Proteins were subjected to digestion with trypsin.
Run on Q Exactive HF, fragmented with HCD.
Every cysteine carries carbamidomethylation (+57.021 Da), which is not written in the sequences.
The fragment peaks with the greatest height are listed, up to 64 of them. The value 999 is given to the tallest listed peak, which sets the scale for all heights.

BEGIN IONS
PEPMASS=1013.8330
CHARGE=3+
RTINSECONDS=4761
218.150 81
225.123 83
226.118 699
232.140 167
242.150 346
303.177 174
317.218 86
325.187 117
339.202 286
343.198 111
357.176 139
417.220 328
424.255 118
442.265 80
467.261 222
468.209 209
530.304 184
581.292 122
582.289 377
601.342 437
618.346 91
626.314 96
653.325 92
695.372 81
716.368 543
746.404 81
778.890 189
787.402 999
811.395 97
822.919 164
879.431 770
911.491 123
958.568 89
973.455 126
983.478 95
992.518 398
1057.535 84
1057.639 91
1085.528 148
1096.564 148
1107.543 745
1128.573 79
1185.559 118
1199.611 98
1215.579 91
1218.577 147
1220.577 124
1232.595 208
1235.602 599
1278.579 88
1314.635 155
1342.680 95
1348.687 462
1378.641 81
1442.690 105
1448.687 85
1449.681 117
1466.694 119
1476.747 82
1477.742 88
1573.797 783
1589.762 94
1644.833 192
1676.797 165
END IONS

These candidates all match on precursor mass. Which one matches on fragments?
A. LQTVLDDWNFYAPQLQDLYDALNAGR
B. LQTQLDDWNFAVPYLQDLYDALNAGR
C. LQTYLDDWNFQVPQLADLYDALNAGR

Best fit: A

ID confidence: very strong, 99%
Ions assigned:
  232.140 y2
  303.177 y3
  417.220 y4
  530.304 y5
  601.342 y6
  716.368 y7
  879.431 y8
  992.518 y9
  1107.543 y10
  1235.602 y11
  1348.687 y12
  1476.747 y13
  1573.797 y14
  787.402 y14^2
  1644.833 y15
  822.919 y15^2
  1185.559 y20^2
  242.150 b2
  343.198 b3
  442.265 b4
  1085.528 b9
  1232.595 b10
  1466.694 b12
  1218.577 y11-NH3
  778.890 y14-NH3^2
  225.123 b2-NH3
  325.187 b3-H2O
  424.255 b4-H2O
  1378.641 b11-NH3
  1448.687 b12-H2O
  1449.681 b12-NH3
  1057.535 a9
  226.118 internal PQ
  339.202 internal PQL
  357.176 internal LQD
  467.261 internal PQLQ
  582.289 internal PQLQD
  695.372 internal PQLQDL
  1477.742 y13 iso1